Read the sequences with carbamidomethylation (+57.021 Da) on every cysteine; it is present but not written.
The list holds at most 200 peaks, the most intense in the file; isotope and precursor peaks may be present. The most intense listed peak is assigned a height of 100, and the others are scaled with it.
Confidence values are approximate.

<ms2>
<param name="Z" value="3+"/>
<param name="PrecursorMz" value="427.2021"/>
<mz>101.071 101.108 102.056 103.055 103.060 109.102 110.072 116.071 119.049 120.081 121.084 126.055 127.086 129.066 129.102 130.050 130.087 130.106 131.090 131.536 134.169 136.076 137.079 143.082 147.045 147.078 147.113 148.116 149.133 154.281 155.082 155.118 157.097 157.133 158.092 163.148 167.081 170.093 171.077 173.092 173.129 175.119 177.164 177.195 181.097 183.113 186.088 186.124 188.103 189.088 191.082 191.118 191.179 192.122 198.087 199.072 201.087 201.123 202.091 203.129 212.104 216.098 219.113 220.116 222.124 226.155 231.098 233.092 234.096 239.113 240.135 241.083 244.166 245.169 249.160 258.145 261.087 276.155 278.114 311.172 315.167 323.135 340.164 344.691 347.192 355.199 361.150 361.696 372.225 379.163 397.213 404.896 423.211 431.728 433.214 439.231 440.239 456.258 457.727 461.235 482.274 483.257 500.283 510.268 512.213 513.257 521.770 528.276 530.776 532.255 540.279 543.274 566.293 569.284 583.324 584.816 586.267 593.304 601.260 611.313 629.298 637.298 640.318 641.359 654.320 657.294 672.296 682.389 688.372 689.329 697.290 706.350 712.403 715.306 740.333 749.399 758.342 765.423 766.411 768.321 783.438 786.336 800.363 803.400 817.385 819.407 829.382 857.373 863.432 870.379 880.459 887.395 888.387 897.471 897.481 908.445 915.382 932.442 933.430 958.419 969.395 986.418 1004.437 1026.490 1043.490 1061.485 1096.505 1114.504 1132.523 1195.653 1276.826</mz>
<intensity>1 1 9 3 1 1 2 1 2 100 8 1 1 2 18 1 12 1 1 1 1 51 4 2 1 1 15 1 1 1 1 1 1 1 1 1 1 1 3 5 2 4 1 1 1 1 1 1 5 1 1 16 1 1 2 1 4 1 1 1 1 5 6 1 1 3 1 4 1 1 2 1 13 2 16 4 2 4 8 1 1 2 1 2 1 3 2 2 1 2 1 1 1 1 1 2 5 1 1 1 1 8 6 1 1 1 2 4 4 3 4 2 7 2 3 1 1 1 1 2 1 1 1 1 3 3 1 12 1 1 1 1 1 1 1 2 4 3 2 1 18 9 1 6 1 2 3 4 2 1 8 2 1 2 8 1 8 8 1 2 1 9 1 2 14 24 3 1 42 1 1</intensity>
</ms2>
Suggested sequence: FAEEDRANAEK, 0.99
Mods: none
Elemental formula: C53H82N16O21
Calculated monoisotopic mass: 1278.5840 Da
Error: +0.3 ppm
Matched intensity: 44%
Backbone bonds with an ion: 9 of 10
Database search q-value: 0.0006
Source protein: Heat shock 70 kDa protein, putative (Tb07.29K4.620, Q57VR7)
Organism: Trypanosoma brucei
Precursor neutral mass: 1278.584 Da
Order not shown by the fragments: R6-A7
Ions assigned: y1 147.113 | y2 276.155 | y3 347.192 | y4 461.235 | y6 688.372 | y6(2+) 344.691 | y7 803.400 | y8 932.442 | y9 1061.485 | y10 1132.523 | b2 219.113 | b9 1004.437 | y1-H2O 129.102 | y1-NH3 130.087 | y2-H2O 258.145 | y10-H2O 1114.504 | a2 191.118 | int(AN-CO) 158.092 | int(AE-CO) 173.092 | int(AN) 186.088 | int(AE) 201.087 | immonium K 101.108 | immonium E 102.056 | immonium F 120.081 | immonium E 13C 103.060 | immonium F 13C 121.084 | y1-H2O 13C 130.106 | y1-NH3 13C 131.090 | y1 13C 148.116 | a2 13C 192.122 | int(AE) 13C 202.091 | b2 13C 220.116

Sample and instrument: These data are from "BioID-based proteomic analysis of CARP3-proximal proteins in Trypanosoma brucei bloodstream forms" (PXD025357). Species: Trypanosoma brucei. The sample: material: cells; time: bloodstream form. Proteins were digested with trypsin. The spectra were recorded on Q Exactive. Note that fragments of known charge are reported as if singly charged.